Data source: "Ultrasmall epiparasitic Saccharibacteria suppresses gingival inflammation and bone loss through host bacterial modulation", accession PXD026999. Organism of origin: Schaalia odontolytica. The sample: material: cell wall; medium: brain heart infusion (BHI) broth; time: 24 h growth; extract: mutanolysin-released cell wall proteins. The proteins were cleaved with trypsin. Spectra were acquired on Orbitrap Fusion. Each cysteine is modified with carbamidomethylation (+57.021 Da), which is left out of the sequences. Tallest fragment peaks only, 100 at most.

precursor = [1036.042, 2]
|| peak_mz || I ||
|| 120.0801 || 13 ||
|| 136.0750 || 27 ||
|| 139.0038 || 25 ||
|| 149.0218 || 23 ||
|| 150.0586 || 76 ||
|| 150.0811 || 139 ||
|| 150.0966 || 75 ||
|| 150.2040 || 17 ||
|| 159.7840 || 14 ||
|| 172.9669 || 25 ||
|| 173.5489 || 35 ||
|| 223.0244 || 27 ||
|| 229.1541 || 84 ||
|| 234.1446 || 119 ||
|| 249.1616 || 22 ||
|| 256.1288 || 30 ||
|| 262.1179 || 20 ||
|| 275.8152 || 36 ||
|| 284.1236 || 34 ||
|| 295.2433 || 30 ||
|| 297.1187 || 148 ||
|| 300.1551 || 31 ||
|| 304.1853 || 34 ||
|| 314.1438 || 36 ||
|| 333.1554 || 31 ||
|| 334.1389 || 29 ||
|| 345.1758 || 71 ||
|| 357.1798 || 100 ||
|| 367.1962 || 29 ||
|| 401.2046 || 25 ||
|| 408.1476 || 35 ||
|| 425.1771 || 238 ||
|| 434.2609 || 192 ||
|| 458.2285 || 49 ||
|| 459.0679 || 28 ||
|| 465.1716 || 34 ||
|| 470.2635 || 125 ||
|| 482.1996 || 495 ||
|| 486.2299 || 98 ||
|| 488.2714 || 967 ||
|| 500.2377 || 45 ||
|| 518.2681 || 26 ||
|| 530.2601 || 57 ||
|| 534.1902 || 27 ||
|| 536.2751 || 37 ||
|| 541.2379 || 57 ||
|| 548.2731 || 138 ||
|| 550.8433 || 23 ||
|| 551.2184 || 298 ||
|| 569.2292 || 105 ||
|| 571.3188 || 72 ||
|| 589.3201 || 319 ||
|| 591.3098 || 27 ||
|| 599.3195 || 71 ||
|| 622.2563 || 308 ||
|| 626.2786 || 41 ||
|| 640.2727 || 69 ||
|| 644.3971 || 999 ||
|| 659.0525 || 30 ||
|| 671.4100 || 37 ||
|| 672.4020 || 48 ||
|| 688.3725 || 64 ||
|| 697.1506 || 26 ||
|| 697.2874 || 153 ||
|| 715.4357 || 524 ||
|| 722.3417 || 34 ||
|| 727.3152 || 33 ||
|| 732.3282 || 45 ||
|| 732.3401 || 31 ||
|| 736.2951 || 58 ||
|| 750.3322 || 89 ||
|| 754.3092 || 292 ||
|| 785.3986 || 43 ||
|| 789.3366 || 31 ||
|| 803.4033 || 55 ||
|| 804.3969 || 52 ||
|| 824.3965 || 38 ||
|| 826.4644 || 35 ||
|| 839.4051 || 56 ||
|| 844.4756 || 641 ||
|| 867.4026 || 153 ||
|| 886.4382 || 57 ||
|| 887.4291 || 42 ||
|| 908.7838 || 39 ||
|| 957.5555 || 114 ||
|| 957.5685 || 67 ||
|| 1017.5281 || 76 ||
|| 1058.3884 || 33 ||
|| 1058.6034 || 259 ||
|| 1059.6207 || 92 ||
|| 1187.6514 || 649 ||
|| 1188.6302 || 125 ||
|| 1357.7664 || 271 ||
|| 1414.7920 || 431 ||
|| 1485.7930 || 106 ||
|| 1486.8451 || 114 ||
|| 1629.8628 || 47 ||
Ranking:
1) QGQQGSAGGIETIEAPISLSK - 0.99
Modifications: none
Formula: C87H147N25O33
Calculated mass: 2070.0593 Da
Matched intensity: 53%
Bonds covered: 13 of 20
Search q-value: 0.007
Neutral mass: 2070.069 Da
Stretches of unproven order: Q1-Q3, G5-S6, G9-I10, P16-I17, S18-L19, S20-K21
Fragment assignments: y6 at 644.3971, y11 at 1187.6514, y8 at 844.4756, y7 at 715.4357, b5-NH3 at 482.1996, y14 at 1414.7920, b9-NH3 at 754.3092, y13 at 1357.7664, y10 at 1058.6034, b4-NH3 at 425.1771, y4 at 434.2609, b10-NH3 at 867.4026, b8-NH3 at 697.2874, b3-NH3 at 297.1187, y2 at 234.1446, y9 at 957.5555, y15 at 1485.7930, b6-NH3 at 569.2292, b7-NH3 at 640.2727, y17 at 1629.8628, b3 at 314.1438, y8-H2O at 826.4644, internal GIE at 300.1551, internal GIET at 401.2046